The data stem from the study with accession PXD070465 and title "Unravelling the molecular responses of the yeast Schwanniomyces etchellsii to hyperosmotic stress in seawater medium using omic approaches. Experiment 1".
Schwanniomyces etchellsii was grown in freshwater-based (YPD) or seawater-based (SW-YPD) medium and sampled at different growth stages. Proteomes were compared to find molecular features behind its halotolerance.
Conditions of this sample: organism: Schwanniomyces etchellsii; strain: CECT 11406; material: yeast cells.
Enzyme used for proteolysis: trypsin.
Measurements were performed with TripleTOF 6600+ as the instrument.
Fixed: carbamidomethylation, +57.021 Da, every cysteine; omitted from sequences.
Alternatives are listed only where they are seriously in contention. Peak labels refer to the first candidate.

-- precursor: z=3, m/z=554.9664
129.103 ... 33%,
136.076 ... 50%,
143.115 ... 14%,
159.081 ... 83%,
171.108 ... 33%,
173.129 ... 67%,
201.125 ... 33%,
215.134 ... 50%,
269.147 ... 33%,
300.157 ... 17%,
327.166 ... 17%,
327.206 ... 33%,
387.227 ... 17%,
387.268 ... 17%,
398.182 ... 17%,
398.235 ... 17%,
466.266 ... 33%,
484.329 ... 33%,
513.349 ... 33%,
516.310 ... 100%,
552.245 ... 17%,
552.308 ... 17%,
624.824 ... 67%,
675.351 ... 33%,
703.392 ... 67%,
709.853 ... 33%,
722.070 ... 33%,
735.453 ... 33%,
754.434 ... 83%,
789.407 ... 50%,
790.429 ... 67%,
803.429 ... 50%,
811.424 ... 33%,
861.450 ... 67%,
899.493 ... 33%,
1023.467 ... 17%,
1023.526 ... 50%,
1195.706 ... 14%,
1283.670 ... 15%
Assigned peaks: 387.268 [y3]; 516.310 [y4]; 1023.526 [y8]; 624.824 [y10 2+]; 675.351 [y11 2+]; 201.125 [b2]; 803.429 [b7]; 173.129 [a2]; 327.166 [int. TPQ]; 136.076 [Imm-Y]
Candidates: {"SLLTPQYASWEIVR": "confident"}
Mods: none
Elemental formula: C77H119N19O22
Intensity explained: 32%
Cleavages seen: 7 of 13
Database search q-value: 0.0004
Stretches of unproven order: S1-L2, P5-Q6, A8-W10, I12-R14